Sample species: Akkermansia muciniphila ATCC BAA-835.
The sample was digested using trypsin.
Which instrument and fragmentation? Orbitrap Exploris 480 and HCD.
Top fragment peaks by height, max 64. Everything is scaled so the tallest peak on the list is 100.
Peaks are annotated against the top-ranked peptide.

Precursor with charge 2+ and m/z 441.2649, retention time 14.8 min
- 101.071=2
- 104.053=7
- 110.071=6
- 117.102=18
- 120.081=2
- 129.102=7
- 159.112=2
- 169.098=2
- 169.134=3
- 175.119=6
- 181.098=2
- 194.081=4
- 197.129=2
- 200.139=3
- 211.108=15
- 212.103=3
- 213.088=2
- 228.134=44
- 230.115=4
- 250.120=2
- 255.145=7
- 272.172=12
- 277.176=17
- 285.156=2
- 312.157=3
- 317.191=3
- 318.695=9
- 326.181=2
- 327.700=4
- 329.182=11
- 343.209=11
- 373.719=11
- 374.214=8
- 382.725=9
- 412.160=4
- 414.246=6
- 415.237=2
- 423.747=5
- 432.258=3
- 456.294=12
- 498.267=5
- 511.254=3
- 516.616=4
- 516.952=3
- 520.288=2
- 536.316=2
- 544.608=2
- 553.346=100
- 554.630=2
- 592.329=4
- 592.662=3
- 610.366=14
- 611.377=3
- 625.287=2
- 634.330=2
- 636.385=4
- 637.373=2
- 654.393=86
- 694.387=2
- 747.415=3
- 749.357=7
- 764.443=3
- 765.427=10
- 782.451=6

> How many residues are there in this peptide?
Residues: 8.

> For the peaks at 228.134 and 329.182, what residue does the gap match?
Gap of 101.048 observed, consistent with residue mass 101.048 for threonine (T).

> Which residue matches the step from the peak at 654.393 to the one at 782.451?
The gap comes to 128.058. The residue that fits is glutamine (Q), residue mass 128.059.

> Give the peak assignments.
175.12 → y1
272.17 → y2
343.21 → y3
456.29 → y4
553.35 → y5
277.18 → y5++
654.39 → y6
327.70 → y6++
782.45 → y7
228.13 → b2
329.18 → b3
255.15 → y2-NH3
326.18 → y3-NH3
536.32 → y5-NH3
636.39 → y6-H2O
637.37 → y6-NH3
318.70 → y6-H2O++
764.44 → y7-H2O
765.43 → y7-NH3
382.73 → y7-H2O++
211.11 → b2-NH3
312.16 → b3-NH3
200.14 → a2
432.26 → parent-H2O++
169.10 → internal-AP
212.10 → internal-QT-H2O
230.12 → internal-QT
101.07 → immonium Q

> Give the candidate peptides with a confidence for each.
VQTPLAPR
Confidence: 0.99

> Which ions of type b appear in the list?
b2 and b3.